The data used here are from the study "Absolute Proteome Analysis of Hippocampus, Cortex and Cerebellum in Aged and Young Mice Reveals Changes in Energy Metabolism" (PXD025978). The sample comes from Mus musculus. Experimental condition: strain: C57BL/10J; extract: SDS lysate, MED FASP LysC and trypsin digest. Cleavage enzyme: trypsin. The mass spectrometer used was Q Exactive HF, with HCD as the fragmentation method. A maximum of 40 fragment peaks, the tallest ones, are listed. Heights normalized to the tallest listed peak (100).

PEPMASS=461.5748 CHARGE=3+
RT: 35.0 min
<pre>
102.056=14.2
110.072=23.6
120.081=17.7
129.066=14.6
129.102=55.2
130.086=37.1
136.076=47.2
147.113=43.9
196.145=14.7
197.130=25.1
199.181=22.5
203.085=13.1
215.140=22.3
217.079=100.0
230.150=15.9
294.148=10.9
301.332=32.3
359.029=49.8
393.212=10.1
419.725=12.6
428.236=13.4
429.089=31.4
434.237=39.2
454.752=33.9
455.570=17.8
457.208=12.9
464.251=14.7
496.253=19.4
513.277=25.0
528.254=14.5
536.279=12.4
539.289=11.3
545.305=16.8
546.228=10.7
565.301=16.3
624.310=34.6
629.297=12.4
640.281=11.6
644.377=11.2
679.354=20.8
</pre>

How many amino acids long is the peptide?
A total of 11 residues.

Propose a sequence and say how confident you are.
QIDRQLTAYM[Oxidation]K - very strong

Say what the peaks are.
147.113 y1 | 294.148 y2 | 457.208 y3 | 528.254 y4 | 629.297 y5 | 513.277 b4 | 428.236 b7++ | 129.102 y1-H2O | 130.086 y1-NH3 | 230.150 y2-CH4SO | 393.212 y3-CH4SO | 464.251 y4-CH4SO | 565.301 y5-CH4SO | 496.253 b4-NH3 | 624.310 b5-NH3 | 419.725 b7-NH3++ | 454.752 b8-H2O++ | 536.279 b9-H2O++ | 455.570 precursor-H2O+++ | 136.076 immonium Y

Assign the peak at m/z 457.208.
m/z 457.208 represents y3, namely the last 3 residues (YMK), charge 1+.

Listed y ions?
y1, y2, y3, y4 and y5.